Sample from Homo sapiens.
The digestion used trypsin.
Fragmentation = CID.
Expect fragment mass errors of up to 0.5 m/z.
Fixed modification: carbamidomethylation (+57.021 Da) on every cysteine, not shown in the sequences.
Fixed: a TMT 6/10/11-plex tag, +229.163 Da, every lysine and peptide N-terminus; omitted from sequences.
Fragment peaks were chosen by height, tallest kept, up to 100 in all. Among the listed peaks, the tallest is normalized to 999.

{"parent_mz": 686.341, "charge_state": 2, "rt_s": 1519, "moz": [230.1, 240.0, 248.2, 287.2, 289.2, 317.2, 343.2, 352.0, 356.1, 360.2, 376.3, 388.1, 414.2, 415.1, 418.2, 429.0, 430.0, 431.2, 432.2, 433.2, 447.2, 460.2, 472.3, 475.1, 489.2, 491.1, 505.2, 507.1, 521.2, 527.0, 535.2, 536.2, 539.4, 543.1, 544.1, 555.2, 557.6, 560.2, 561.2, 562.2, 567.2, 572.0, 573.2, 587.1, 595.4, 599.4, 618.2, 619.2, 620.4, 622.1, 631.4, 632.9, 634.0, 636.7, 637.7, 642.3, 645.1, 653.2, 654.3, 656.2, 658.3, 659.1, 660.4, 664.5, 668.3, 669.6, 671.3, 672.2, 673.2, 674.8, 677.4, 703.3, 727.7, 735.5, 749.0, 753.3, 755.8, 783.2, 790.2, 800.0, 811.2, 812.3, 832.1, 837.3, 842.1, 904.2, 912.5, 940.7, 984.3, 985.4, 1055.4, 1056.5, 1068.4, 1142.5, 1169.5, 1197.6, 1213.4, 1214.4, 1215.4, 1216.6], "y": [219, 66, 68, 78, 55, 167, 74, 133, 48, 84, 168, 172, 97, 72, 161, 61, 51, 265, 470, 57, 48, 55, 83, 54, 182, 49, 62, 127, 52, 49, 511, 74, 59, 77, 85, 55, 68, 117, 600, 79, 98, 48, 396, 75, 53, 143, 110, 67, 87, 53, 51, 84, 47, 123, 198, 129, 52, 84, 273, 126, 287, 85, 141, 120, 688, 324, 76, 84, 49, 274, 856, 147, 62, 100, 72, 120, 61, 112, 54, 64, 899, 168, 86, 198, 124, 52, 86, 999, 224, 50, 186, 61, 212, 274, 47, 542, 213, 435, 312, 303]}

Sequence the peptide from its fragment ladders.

Precursor: m/z 686.341; charge: 2+; neutral mass: 1370.667 Da.

Here is the y series, read from the C-terminus and starting from water plus a proton (19.018):
y 432.2: +413.2 = an open gap
y 561.2: +129.0 = E
y 837.3: +276.1 = a gap that may be E + F, or E + M(+15.99), or L/I + Y (this step gives no order)
y 984.3: +147.0 = F
y 1055.4: +71.1 = A
From: last y ion; to: whole peptide (MH+); difference: 316.3 = S with the terminal +229.16

b series (read from the N-terminus; start 1.007, a proton):
b1 317.2: +316.2 = S with the terminal +229.16
b2 388.1: +70.9 = A
b3 535.2: +147.1 = F
b5 811.2: +276.0 = a gap that may be E + F, or E + M(+15.99), or L/I + Y (this step gives no order)
b7 1068.4: +257.2 = a gap that may be A + W, or C(+57.02) + P, or E + Q, or R + T (this step gives no order)
b8 1197.6: +129.2 = E
From the final b ion to the whole peptide (MH+ minus water): 156.1 = R

b 1068.4 plus y 432.2 differs from the neutral mass plus two protons by 127.9 = Q

These singly charged ions give only part of the sequence: SAF[276.0]EQER.

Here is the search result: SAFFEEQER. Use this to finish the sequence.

276.0 Da is FE, whose residues add up to 276.111.
Total: 1370.667 Da calculated, 1370.667 Da from the precursor.

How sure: 0.99
Explained peaks: 289.2 (a1), 317.2 (b1), 360.2 (a2), 388.1 (b2), 414.2 (y3-H2O), 432.2 (y3), 433.2 (y3 isotope), 507.1 (a3), 535.2 (b3), 536.2 (b3 isotope), 543.1 (y4-H2O), 561.2 (y4), 562.2 (y4 isotope), 654.3 (a4), 672.2 (y5-H2O), 677.4 (p-H2O^2), 811.2 (b5), 812.3 (b5 isotope), 837.3 (y6), 984.3 (y7), 985.4 (y7 isotope), 1055.4 (y8), 1056.5 (y8 isotope), 1068.4 (b7), 1169.5 (a8), 1197.6 (b8)